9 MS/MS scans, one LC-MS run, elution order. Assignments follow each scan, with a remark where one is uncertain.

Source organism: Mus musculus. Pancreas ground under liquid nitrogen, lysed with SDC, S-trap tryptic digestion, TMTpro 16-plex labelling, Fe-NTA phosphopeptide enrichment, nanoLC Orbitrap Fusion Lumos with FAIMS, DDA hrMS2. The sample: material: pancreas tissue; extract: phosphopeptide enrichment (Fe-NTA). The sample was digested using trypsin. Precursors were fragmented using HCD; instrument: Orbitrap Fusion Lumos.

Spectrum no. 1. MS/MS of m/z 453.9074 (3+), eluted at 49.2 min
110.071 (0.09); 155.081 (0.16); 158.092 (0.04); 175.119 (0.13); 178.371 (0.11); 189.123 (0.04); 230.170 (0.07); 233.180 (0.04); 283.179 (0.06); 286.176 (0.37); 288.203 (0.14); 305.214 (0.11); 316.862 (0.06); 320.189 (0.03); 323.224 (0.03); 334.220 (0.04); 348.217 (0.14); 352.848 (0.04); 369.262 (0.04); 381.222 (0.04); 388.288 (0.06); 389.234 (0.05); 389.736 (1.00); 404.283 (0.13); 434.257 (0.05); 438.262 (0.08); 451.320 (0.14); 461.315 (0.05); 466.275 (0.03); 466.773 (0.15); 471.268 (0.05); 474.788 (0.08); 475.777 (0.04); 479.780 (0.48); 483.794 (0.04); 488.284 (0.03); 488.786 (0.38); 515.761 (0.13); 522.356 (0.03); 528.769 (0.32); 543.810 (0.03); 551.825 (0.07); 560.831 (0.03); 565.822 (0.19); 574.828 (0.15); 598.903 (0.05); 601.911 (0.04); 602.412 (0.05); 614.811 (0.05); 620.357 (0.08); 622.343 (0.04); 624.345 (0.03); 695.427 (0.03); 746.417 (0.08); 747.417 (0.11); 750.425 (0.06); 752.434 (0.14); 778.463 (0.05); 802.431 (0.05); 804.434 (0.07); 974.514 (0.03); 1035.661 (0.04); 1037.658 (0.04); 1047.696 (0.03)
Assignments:
189.123 y2 +GI
286.176 y3 +P
461.315 b1 +[+304.2071]-R
695.427 b3 +PH
348.217 b3^2+
614.811 b8^2+
778.463 b4-98
389.736 b4-98^2+
438.262 b5-98^2+
488.786 b6-98^2+
528.769 b6-18^2+
565.822 b8-98^2+
155.081 internal PG
110.071 immonium H
305.214 tag ion
Call: [+304.2071]-RPHT[+79.9663]PTPGI
Match probability: 99%
Lower-ranked matches: none close
Mods: a TMTpro tag on the N-terminus and phosphorylation on T4
Calculated monoisotopic mass: 1358.7032 Da
Order taken from the database: P2-H3, T4-T6

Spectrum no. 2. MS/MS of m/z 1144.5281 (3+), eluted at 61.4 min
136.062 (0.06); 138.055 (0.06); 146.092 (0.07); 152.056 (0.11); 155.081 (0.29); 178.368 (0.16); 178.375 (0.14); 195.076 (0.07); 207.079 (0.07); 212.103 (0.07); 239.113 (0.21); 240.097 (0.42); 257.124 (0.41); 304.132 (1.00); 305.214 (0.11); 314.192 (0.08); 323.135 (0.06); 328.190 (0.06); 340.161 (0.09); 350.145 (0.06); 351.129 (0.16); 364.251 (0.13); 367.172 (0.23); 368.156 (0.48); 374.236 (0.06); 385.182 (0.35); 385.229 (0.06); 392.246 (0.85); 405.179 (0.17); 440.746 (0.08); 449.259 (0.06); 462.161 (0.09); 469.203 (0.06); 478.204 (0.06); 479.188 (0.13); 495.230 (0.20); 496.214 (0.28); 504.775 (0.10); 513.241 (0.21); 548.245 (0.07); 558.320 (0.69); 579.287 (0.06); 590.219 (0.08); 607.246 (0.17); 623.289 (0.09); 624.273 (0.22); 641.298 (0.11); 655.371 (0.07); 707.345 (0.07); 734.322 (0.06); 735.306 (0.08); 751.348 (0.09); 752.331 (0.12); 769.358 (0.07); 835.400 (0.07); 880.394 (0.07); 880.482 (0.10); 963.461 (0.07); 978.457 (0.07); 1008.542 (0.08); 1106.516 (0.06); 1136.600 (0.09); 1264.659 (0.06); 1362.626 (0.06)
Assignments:
207.079 y2 +GM
304.132 y3 +P
405.179 y4 +T
392.246 b1 +[+304.2071]-S
978.457 b6
1106.516 b7 +Q
1362.626 b9 +QQ
558.320 b3-98
655.371 b4-98
880.482 b6-98
1008.542 b7-98
1136.600 b8-98
1264.659 b9-98
364.251 a1
385.182 internal QQQ
513.241 internal QQQQ
579.287 internal PPQQQ
707.345 internal PPQQQQ
305.214 tag ion
Call: [+304.2071]-SPS[+79.9663]PPQQQQQQQQQQQQQQQQQTPGM
Match probability: 90%
Lower-ranked matches: none close
Mods: a TMTpro tag on the N-terminus and phosphorylation on S3
Calculated monoisotopic mass: 3430.5646 Da
Order taken from the database: P2-Q6, G25-M26

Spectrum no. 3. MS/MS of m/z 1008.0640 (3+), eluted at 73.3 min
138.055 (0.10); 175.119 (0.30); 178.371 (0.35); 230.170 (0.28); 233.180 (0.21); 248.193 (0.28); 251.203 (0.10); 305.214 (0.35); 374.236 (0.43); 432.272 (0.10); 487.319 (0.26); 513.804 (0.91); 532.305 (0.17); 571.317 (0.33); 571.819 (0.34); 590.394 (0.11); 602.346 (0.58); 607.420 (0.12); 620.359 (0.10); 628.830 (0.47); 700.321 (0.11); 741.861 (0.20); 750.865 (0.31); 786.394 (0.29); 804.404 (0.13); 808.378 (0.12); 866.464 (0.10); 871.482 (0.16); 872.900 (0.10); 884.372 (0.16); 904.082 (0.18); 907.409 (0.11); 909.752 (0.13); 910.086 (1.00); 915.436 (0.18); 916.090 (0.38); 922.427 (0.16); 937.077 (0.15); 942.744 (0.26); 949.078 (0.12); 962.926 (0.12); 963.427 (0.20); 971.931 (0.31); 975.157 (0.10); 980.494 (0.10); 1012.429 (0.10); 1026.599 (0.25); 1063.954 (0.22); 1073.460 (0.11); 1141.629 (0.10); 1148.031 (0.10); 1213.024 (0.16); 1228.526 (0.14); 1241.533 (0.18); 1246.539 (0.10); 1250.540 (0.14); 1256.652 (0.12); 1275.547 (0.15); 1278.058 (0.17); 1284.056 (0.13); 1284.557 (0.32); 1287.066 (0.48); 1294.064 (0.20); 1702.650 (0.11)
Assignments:
175.119 y1 +R
607.420 y2 +K[+304.2071]
432.272 y4^2+ +QQ
1026.599 y5 +Y
513.804 y5^2+
1141.629 y6 +D
571.317 y6^2+
1256.652 y7 +D
628.830 y7^2+
750.865 y9^2+ +ED
808.378 y10^2+ +D
872.900 y11^2+ +E
700.321 b3 +[+304.2071]-S[+79.9663]LD
590.394 y2-17
741.861 y9-18^2+
907.409 y12-98^2+
971.931 y13-98^2+
487.319 b2-98
602.346 b3-98
884.372 b5-98
305.214 tag ion
571.819 y6^2+ isotope
Call: [+304.2071]-S[+79.9663]LDS[+79.9663]DES[+79.9663]EDEDDDYQQK[+304.2071]R
Match probability: 99%
Lower-ranked matches: none close
Mods: a TMTpro tag on the N-terminus, phosphorylation on S1, phosphorylation on S4, phosphorylation on S7 and a TMTpro tag on K17
Calculated monoisotopic mass: 3021.1700 Da
Order taken from the database: S1-D3, S4-S7, E10-D11

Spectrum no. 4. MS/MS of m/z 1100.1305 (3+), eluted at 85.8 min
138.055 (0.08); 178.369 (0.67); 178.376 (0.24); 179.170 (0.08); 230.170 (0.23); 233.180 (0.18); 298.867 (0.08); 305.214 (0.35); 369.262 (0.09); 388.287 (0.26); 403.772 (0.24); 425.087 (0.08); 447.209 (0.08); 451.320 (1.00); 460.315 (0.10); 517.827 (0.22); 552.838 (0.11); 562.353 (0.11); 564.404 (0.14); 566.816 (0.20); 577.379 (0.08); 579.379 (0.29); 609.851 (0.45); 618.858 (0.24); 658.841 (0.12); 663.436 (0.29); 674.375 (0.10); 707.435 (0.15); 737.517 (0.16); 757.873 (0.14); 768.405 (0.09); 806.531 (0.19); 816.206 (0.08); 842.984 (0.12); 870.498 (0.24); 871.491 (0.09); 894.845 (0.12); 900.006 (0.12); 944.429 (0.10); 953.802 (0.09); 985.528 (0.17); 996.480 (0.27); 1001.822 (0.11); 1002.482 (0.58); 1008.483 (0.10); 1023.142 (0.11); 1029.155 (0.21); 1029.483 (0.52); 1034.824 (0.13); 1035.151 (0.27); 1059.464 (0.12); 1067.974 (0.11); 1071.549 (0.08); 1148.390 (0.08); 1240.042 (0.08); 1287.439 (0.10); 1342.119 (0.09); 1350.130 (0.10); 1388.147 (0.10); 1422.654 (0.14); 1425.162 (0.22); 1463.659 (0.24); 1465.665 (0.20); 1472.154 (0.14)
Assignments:
451.320 y1 +K[+304.2071]
579.379 y2 +Q
707.435 y3 +Q
870.498 y4 +Y
985.528 y5 +D
737.517 b1 +[+304.2071]-K[+304.2071]
369.262 b1^2+
566.816 b4^2+ +S[+79.9663]LD
562.353 y2-17
806.531 b2-98
403.772 b2-98^2+
460.315 b3-98^2+
517.827 b4-98^2+
658.841 b6-98^2+
305.214 tag ion
Call: [+304.2071]-K[+304.2071]S[+79.9663]LDS[+79.9663]DES[+79.9663]EDEDDDYQQK[+304.2071]
Match probability: 99%
Lower-ranked matches: none close
Mods: a TMTpro tag on the N-terminus, a TMTpro tag on K1, phosphorylation on S2, phosphorylation on S5, phosphorylation on S8 and a TMTpro tag on K18
Calculated monoisotopic mass: 3297.3710 Da
Order taken from the database: S2-D4, S5-D13

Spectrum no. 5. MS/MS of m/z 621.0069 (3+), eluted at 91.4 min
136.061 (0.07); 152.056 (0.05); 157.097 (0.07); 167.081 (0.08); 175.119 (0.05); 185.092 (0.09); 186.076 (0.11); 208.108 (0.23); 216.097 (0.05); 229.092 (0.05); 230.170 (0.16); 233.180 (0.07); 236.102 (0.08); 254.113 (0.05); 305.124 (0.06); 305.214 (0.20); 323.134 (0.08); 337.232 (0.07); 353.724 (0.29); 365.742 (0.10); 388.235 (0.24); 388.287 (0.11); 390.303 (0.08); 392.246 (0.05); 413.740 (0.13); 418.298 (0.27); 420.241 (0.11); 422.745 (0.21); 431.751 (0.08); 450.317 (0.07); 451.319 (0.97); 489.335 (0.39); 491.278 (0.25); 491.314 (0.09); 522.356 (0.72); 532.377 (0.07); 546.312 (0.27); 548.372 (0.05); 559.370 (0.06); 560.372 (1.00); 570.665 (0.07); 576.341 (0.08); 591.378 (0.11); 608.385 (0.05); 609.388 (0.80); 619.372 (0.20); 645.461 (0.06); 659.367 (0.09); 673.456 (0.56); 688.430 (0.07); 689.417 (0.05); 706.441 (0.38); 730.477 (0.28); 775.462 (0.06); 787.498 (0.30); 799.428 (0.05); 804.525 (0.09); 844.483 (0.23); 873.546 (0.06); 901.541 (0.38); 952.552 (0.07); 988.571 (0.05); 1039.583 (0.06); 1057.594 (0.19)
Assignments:
451.319 y1 +K[+304.2071]
522.356 y2 +A
609.388 y3 +S
706.441 y4 +P
353.724 y4^2+
418.298 b1 +[+304.2071]-L
489.335 b2 +A
560.372 b3 +A
673.456 b4 +L
730.477 b5 +G
787.498 b6 +G
901.541 b7 +N
988.571 b8 +S
591.378 y3-18
688.430 y4-18
689.417 y4-17
775.462 y5-98
388.235 y5-98^2+
431.751 y6-98^2+
1057.594 b9-98
390.303 a1
532.377 a3
645.461 a4
873.546 a7
157.097 internal PS-28
167.081 internal PS-18
185.092 internal PS
229.092 internal GGN
305.214 tag ion
Call: [+304.2071]-LAALGGNSS[+79.9663]PSAK[+304.2071]
Match probability: 99%
Lower-ranked matches: none close
Mods: a TMTpro tag on the N-terminus, phosphorylation on S9 and a TMTpro tag on K13
Calculated monoisotopic mass: 1860.0003 Da
Order taken from the database: none

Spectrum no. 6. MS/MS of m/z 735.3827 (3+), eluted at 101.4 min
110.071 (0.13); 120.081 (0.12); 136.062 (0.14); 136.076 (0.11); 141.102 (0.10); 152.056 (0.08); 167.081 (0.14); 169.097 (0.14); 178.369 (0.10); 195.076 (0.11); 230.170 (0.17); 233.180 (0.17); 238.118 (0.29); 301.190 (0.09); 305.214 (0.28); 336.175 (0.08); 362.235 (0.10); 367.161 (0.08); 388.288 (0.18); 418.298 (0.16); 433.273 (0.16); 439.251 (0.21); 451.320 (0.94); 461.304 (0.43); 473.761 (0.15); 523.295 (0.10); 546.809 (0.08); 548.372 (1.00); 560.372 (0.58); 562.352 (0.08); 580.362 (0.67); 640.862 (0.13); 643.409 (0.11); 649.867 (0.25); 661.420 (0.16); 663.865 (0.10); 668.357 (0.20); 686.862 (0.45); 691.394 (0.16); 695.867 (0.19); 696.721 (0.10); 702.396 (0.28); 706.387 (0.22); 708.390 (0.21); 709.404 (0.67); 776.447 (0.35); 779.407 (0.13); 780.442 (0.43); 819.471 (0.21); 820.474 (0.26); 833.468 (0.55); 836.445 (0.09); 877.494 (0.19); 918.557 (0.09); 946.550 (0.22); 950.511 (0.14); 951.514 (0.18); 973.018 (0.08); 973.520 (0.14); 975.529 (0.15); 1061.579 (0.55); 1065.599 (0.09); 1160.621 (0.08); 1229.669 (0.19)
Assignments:
451.320 y1 +K[+304.2071]
580.362 y2 +E
709.404 y3 +E
780.442 y4 +A
877.494 y5 +P
439.251 y5^2+
362.235 b1 +[+304.2071]-G
461.304 b2 +V
560.372 b3 +V
562.352 y2-18
691.394 y3-18
473.761 y6-18^2+
523.295 y7-18^2+
1160.621 y8-18
643.409 b4-98
1229.669 b10-98
305.214 tag ion
Call: [+304.2071]-GVVT[+79.9663]N[+0.9840]GLDVSPAEEK[+304.2071]
Match probability: 80%
Lower-ranked matches: [+304.2071]-GVVTNGLDVS[+79.9663]PAEEK[+304.2071] isolated at M+1 5%

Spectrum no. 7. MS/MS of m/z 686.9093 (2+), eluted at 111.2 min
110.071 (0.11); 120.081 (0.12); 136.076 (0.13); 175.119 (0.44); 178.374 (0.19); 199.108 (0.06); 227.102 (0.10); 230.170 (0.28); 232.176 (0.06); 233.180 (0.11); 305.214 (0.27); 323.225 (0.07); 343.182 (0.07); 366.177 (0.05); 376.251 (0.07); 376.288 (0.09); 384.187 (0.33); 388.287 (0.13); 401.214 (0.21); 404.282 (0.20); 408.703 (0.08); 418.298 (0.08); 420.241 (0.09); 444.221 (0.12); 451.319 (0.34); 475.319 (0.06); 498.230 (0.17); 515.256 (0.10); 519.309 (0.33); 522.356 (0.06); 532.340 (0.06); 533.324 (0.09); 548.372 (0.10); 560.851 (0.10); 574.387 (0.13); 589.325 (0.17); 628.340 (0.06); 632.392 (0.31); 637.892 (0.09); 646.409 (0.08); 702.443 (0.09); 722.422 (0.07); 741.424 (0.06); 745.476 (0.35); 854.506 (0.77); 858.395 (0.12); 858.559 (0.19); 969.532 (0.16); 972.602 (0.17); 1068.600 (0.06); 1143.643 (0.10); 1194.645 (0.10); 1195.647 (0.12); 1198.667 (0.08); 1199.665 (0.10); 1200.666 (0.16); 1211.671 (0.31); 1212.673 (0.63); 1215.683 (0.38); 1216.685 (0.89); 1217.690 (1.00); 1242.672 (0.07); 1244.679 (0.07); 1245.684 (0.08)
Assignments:
175.119 y1 +R
401.214 y3 +PE
515.256 y4 +N
628.340 y5 +L
741.424 y6 +L
854.506 y7 +L
969.532 y8 +D
404.282 b1 +[+304.2071]-V
519.309 b2 +D
632.392 b3 +L
745.476 b4 +L
858.559 b5 +L
972.602 b6 +N
384.187 y3-17
498.230 y4-17
376.288 a1
305.214 tag ion
Call: [+304.2071]-VDLLLNPER
Match probability: 99%
Lower-ranked matches: none close
Mods: a TMTpro tag on the N-terminus
Calculated monoisotopic mass: 1371.8047 Da
Order taken from the database: P7-E8

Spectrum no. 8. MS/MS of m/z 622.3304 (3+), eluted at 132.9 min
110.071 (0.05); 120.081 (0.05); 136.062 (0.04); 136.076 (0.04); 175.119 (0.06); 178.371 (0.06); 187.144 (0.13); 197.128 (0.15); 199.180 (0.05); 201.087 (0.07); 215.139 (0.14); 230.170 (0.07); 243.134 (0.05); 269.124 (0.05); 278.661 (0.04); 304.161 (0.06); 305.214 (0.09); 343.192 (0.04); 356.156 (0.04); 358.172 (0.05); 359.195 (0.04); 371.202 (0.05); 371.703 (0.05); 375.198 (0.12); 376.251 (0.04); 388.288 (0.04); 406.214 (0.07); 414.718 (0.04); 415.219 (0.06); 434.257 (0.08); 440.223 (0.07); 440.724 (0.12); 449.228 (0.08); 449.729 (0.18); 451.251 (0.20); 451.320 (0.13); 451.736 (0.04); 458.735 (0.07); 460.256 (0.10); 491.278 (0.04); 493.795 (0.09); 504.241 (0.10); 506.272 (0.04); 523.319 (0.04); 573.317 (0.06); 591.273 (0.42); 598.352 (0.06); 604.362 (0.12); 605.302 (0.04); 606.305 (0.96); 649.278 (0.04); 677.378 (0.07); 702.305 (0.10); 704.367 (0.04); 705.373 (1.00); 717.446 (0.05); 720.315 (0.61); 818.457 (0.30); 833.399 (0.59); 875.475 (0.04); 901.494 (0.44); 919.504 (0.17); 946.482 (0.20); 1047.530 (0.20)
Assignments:
375.198 y3 +REA
504.241 y4 +E
591.273 y5 +S
720.315 y6 +E
833.399 y7 +L
946.482 y8 +L
1047.530 y9 +T
434.257 b1 +[+304.2071]-E
491.278 b2 +G
606.305 b3 +D
705.373 b4 +V
818.457 b5 +L
919.504 b6 +T
201.087 y2-18
358.172 y3-17
702.305 y6-18
901.494 b6-18
677.378 a4
187.144 internal LT-28
197.128 internal LT-18
215.139 internal LT
243.134 internal LE
305.214 tag ion
Call: [+304.2071]-EGDVLTLLESEREA
Match probability: 99%
Lower-ranked matches: none close
Mods: a TMTpro tag on the N-terminus
Calculated monoisotopic mass: 1863.9750 Da
Order taken from the database: R12-A14

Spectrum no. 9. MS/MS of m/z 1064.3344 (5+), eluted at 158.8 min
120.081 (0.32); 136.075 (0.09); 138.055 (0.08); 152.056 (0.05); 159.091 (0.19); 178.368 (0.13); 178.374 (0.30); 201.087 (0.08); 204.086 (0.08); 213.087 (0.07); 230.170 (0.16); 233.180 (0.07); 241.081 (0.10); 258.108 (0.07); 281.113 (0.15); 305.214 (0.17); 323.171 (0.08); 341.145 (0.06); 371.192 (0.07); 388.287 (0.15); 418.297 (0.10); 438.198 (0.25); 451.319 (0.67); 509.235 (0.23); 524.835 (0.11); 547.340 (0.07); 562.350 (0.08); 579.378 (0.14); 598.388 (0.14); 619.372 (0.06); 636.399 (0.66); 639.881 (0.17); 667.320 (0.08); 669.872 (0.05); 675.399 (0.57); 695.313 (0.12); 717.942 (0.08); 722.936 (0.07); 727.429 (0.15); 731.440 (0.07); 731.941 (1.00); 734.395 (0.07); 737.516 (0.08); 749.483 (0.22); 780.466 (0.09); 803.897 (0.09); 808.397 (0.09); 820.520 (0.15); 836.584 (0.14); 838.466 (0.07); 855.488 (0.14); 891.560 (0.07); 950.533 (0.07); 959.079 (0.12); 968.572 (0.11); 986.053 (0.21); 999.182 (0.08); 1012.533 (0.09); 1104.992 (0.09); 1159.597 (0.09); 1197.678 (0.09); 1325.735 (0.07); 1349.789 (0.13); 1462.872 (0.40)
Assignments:
451.319 y1 +K[+304.2071]
579.378 y2 +Q
636.399 y3 +G
749.483 y4 +L
820.520 y5 +A
891.560 y6 +A
737.516 b1 +[+304.2071]-K[+304.2071]
836.584 b2 +V
524.835 b4^2+ +PD
639.881 b6^2+ +TE
1349.789 b7 +A
675.399 b7^2+
1462.872 b8 +L
731.941 b8^2+
780.466 b9^2+ +P
950.533 b12^2+ +PQD
986.053 b13^2+ +A
562.350 y2-17
619.372 y3-17
722.936 b8-18^2+
201.087 internal EA
213.087 internal PD
258.108 internal EQ
323.171 internal PPQ
341.145 internal PQD
371.192 internal LEGA
438.198 internal PPQD
509.235 internal PPQDA
695.313 internal PPQDAW
136.075 immonium Y
159.091 immonium W
305.214 tag ion
Call: [+304.2071]-K[+304.2071]VPDTEALPPQDAWLYEAGDSLHS[+79.9663]C[+57.0215]LEGAEAEEQAALGQK[+304.2071] isolated at M+1
Match probability: 40%
Lower-ranked matches: [+304.2071]-K[+304.2071]VPDTEALPPQDAWLYEAGDS[+79.9663]LHSC[+57.0215]LEGAEAEEQAALGQK[+304.2071] isolated at M+1 35%; [+304.2071]-K[+304.2071]VPDTEALPPQDAWLY[+79.9663]EAGDSLHSC[+57.0215]LEGAEAEEQAALGQK[+304.2071] isolated at M+1 15%
The peaks do not settle the modification site.